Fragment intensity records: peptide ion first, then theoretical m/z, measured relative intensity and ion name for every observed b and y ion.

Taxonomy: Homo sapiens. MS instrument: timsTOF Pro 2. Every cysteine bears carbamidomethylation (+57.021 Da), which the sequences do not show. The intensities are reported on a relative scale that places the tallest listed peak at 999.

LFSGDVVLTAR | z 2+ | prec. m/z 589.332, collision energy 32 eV
• picco 261.16: 131 = b2
• picco 347.20: 399 = y3
• picco 460.29: 262 = y4
• picco 559.36: 999 = y5
• picco 658.42: 360 = y6
• picco 773.45: 131 = y7
• picco 830.47: 311 = y8
• picco 831.46: 317 = b8
• picco 917.51: 955 = y9
• picco 1064.57: 268 = y10

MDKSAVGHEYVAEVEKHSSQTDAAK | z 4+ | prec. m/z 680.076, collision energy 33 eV
• picco 404.21: 197 = y4
• picco 478.22: 999 = b9²⁺
• picco 720.35: 442 = y7
• picco 807.38: 540 = y8
• picco 946.46: 737 = y17²⁺
• picco 1072.54: 966 = y10

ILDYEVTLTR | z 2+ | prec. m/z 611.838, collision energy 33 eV
• picco 342.20: 571 = b3
• picco 389.25: 302 = y3
• picco 490.30: 999 = y4
• picco 589.37: 596 = y5
• picco 634.31: 285 = b5
• picco 718.41: 479 = y6
• picco 881.47: 529 = y7
• picco 996.50: 722 = y8
• picco 1109.58: 428 = y9

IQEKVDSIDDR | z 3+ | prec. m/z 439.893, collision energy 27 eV
• picco 290.15: 221 = y2
• picco 303.15: 221 = y5²⁺
• picco 357.20: 221 = b6²⁺
• picco 405.17: 841 = y3
• picco 474.24: 988 = y8²⁺
• picco 518.26: 431 = y4
• picco 605.29: 452 = y5
• picco 720.32: 999 = y6
• picco 819.38: 347 = y7
• picco 947.48: 105 = y8

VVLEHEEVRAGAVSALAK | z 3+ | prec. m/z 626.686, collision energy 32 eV
• picco 218.15: 330 = y2
• picco 312.23: 443 = b3
• picco 331.23: 134 = y3
• picco 402.27: 608 = y4
• picco 441.27: 113 = b4
• picco 472.29: 381 = y10²⁺
• picco 489.30: 103 = y5
• picco 521.82: 258 = y11²⁺
• picco 586.34: 979 = y12²⁺
• picco 588.37: 103 = y6
• picco 610.33: 906 = b11²⁺
• picco 645.84: 258 = b12²⁺
• picco 650.86: 999 = y13²⁺
• picco 695.38: 360 = b13²⁺
• picco 707.37: 155 = b6
• picco 716.43: 268 = y8
• picco 719.39: 803 = y14²⁺
• picco 738.89: 103 = b14²⁺
• picco 774.41: 103 = b15²⁺
• picco 783.92: 258 = y15²⁺
• picco 840.46: 700 = y16²⁺
• picco 889.99: 278 = y17²⁺

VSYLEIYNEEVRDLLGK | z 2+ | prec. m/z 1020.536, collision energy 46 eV
• picco 350.17: 419 = b3
• picco 592.30: 851 = b5
• picco 982.49: 472 = b8
• picco 1058.58: 783 = y9
• picco 1172.63: 364 = y10
• picco 1240.57: 999 = b10

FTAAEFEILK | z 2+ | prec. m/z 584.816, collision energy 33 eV
• picco 249.12: 342 = b2
• picco 260.20: 394 = y2
• picco 391.20: 473 = b4
• picco 502.32: 430 = y4
• picco 520.24: 999 = b5
• picco 667.31: 210 = b6
• picco 796.35: 210 = b7

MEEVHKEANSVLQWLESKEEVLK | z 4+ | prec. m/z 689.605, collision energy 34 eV
• picco 261.09: 370 = b2
• picco 373.23: 358 = y6²⁺
• picco 390.13: 148 = b3
• picco 534.74: 777 = b9²⁺
• picco 578.26: 271 = b10²⁺
• picco 627.79: 715 = b11²⁺
• picco 630.85: 308 = y10²⁺
• picco 684.33: 654 = b12²⁺
• picco 745.45: 308 = y6
• picco 748.36: 654 = b13²⁺
• picco 751.42: 432 = y12²⁺
• picco 800.95: 123 = y13²⁺
• picco 832.48: 136 = y7
• picco 954.43: 136 = b8
• picco 961.52: 370 = y8
• picco 962.47: 271 = b16²⁺
• picco 1001.53: 308 = y17²⁺
• picco 1065.58: 136 = y18²⁺
• picco 1074.60: 506 = y9
• picco 1155.51: 518 = b10
• picco 1248.61: 999 = b21²⁺
• picco 1254.58: 407 = b11
• picco 1260.68: 123 = y10
• picco 1388.74: 715 = y11

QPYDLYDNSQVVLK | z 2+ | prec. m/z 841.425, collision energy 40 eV
• picco 260.20: 333 = y2
• picco 902.49: 818 = y8
• picco 1065.56: 303 = y9
• picco 1178.64: 908 = y10
• picco 1293.67: 999 = y11
• picco 1456.73: 303 = y12

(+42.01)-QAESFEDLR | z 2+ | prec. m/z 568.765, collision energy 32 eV
• picco 532.27: 96 = y4
• picco 605.26: 202 = b5
• picco 766.37: 999 = y6
• picco 895.42: 403 = y7
• picco 962.41: 442 = b8

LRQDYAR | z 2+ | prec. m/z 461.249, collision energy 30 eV
• picco 270.19: 496 = b2
• picco 398.25: 263 = b3
• picco 409.22: 458 = y3
• picco 513.28: 999 = b4
• picco 524.25: 338 = y4
• picco 652.30: 346 = y5
• picco 676.34: 98 = b5
• picco 747.38: 315 = b6

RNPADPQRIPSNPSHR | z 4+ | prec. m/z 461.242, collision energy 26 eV
• picco 271.15: 731 = b2
• picco 312.18: 237 = y2
• picco 368.20: 422 = b3
• picco 397.70: 773 = y7²⁺
• picco 399.21: 958 = y3
• picco 439.24: 536 = b4
• picco 468.24: 474 = b8²⁺
• picco 496.26: 999 = y4
• picco 524.79: 443 = b9²⁺
• picco 554.27: 536 = b5
• picco 610.31: 103 = y5
• picco 616.83: 453 = b11²⁺
• picco 644.85: 515 = y11²⁺
• picco 673.85: 258 = b12²⁺

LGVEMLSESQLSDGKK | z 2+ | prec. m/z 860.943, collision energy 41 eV
• picco 530.26: 999 = b5
• picco 643.35: 895 = b6
• picco 862.46: 492 = y8
• picco 1078.54: 403 = y10
• picco 1191.62: 879 = y11
• picco 1322.66: 597 = y12

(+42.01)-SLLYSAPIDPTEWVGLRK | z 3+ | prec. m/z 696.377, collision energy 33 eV
• picco 543.31: 131 = y9²⁺
• picco 600.82: 999 = y10²⁺
• picco 657.36: 448 = y11²⁺
• picco 774.40: 458 = b7
• picco 887.51: 803 = y7
• picco 923.00: 121 = y16²⁺
• picco 1085.61: 252 = y9